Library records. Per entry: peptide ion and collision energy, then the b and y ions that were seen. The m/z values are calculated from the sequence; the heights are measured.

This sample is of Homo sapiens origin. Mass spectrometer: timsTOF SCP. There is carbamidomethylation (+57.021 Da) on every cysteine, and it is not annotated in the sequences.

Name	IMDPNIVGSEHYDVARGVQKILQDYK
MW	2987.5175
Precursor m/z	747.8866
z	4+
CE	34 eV
M/Z|norm. int.|annotation
213.105|382|y3^2
245.132|209|b2
310.176|999|y2
360.159|400|b3
553.262|304|y4
571.254|165|b5
709.909|573|y12^2
779.430|243|y6
898.489|652|y15^2
927.460|165|b9
1075.055|182|y18^2
1103.566|78|y19^2
END

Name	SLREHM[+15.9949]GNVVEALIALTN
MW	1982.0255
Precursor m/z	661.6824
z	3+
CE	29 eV
M/Z|norm. int.|annotation
347.193|415|y3
357.224|339|b3
385.684|631|b6^2
471.217|650|b8^2
520.751|886|b9^2
570.285|320|b10^2
634.806|848|b11^2
670.325|688|b12^2
726.867|999|b13^2
783.409|226|b14^2
818.927|584|b15^2
END

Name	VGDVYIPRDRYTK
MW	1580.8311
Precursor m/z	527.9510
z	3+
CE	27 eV
M/Z|norm. int.|annotation
272.124|240|b3
411.224|124|y3
468.257|279|y7^2
508.264|228|b9^2
524.799|213|y8^2
534.256|213|b5
567.325|341|y4
606.330|503|y9^2
655.864|554|y10^2
713.378|523|y11^2
718.370|236|b12^2
741.889|999|y12^2
935.506|39|y7
1048.590|197|y8
END

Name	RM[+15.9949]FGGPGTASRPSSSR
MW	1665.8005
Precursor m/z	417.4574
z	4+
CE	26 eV
M/Z|norm. int.|annotation
254.620|479|b4^2
262.151|370|y2
267.138|773|y5^2
304.144|773|b2
388.704|671|y7^2
424.223|329|y8^2
436.215|383|y4
451.212|185|b3
474.746|698|y9^2
503.257|999|y10^2
508.234|253|b4
533.268|841|y5
551.784|308|y11^2
565.255|349|b5
580.294|527|y12^2
662.308|75|b6
689.369|68|y6
719.329|637|b7
END

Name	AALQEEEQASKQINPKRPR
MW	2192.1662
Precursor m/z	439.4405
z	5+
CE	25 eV
M/Z|norm. int.|annotation
256.166|999|b3
272.172|598|y2
327.214|927|y5^2
384.235|824|y6^2
428.273|566|y3
440.777|721|y7^2
504.807|814|y8^2
568.854|958|y9^2
612.370|525|y10^2
647.889|783|y11^2
711.918|968|y12^2
767.464|917|y6
880.548|587|y7
END

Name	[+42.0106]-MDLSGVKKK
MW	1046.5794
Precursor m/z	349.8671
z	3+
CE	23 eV
M/Z|norm. int.|annotation
275.208|403|y2
323.716|556|y6^2
380.258|564|y7^2
403.303|725|y3
437.771|467|y8^2
502.371|185|y4
559.393|322|y5
646.425|999|y6
END

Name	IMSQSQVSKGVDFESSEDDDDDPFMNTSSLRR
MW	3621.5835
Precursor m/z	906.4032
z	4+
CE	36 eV
M/Z|norm. int.|annotation
245.132|413|b2
332.164|356|b3
460.222|241|b4
482.753|272|y8^2
523.769|518|b10^2
547.254|419|b5
556.287|298|y9^2
604.814|999|y10^2
618.368|272|y5
630.816|455|b12^2
662.327|392|y11^2
675.313|303|b6
704.350|539|b13^2
719.416|178|y6
719.841|356|y12^2
768.872|303|b14^2
774.381|387|b7
777.354|330|y13^2
812.388|298|b15^2
833.459|125|y7
834.868|486|y14^2
855.904|350|b16^2
892.381|125|y15^2
920.425|173|b17^2
956.903|303|y16^2
977.939|309|b18^2
989.508|303|b9
1000.419|382|y17^2
1035.452|261|b19^2
1043.935|324|y18^2
1108.456|277|y19^2
END

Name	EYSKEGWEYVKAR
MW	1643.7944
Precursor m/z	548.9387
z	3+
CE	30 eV
M/Z|norm. int.|annotation
246.156|247|y2
293.113|220|b2
318.695|331|y5^2
319.145|207|b5^2
374.251|999|y3
383.216|380|y6^2
473.319|362|y4
476.256|220|y7^2
504.767|213|y8^2
505.217|133|b8^2
569.288|285|y9^2
633.336|213|y10^2
636.383|557|y5
637.283|241|b5
676.852|232|y11^2
694.304|130|b6
700.330|71|b11^2
765.425|340|y6
880.384|118|b7
951.505|136|y7
1008.526|198|y8
1137.569|28|y9
END

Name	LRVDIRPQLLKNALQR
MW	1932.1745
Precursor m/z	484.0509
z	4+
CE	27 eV
M/Z|norm. int.|annotation
270.192|223|b2
301.174|277|y5^2
303.178|749|y2
365.222|495|y6^2
377.240|580|b6^2
416.262|120|y3
478.306|450|y8^2
484.288|392|b4
487.299|794|y4
489.796|999|b8^2
546.338|227|b9^2
590.862|196|y10^2
597.372|370|b5
601.342|468|y5
602.880|259|b10^2
666.927|397|b11^2
729.437|392|y6
END